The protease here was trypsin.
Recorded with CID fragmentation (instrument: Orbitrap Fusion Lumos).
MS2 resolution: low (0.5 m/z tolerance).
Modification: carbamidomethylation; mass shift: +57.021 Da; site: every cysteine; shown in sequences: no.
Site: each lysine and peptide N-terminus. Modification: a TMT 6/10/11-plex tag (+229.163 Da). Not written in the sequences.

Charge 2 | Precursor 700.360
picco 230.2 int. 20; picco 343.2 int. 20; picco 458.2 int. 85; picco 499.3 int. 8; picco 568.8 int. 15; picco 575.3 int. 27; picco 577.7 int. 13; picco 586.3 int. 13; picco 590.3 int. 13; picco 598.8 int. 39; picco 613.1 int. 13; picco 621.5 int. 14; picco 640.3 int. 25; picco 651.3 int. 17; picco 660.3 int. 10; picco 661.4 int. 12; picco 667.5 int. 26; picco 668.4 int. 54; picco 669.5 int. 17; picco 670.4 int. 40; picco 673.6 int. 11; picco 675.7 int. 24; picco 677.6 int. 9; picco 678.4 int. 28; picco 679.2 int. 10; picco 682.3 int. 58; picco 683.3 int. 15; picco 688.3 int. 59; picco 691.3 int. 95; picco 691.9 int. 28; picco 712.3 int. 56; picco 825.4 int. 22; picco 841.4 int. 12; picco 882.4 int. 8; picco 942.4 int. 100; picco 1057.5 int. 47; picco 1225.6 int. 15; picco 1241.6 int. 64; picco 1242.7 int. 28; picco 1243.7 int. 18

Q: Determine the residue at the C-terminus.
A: Arginine (R)

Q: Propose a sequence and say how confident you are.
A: {"IDTEHGGSQAR": "99%"}

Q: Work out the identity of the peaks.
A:
b1 343.2
b2 458.2
y6 575.3
a4 660.3
b4-H2O 670.4
b4 688.3
p-H2O(2+) 691.3
y7 712.3
b5 825.4
y8 841.4
b6 882.4
y9 942.4
y10 1057.5
b10 1225.6

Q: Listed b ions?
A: b1, b2, b4, b5, b6 and b10.